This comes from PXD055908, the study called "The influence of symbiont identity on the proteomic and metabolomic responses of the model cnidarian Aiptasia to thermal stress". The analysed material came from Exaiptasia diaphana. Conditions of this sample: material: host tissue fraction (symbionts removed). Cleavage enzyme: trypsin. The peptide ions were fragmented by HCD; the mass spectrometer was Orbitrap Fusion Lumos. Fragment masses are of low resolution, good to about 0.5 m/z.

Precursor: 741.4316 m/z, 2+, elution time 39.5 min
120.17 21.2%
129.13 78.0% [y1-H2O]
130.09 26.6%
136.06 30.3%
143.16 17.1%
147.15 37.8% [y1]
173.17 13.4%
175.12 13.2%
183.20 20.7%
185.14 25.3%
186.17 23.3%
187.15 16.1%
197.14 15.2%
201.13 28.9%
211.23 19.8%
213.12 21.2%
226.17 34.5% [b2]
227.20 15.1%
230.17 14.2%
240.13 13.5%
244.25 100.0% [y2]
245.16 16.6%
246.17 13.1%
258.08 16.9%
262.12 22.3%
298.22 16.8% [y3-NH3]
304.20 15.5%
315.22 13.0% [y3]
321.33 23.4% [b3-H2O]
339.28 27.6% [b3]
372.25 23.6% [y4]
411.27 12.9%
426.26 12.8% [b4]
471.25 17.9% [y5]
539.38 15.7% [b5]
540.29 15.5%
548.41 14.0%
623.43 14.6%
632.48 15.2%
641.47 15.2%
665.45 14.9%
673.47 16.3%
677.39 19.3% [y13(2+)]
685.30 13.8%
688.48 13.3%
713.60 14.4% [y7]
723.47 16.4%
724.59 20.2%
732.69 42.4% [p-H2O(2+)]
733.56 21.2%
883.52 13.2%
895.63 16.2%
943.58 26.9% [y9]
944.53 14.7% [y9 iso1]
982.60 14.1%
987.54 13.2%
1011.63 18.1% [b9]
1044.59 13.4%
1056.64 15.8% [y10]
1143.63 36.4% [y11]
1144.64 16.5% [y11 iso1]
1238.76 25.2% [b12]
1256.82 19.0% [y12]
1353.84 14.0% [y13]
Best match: KPLSIETIEVGAPK, confident, 99%
PTMs: none; Precursor mass error: -1.0 ppm; Matched intensity: 49%; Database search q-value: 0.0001; Taxon: Exaiptasia diaphana; Measured neutral mass: 1480.849 Da; Residues whose order the peaks leave open: E6-T7, I8-E9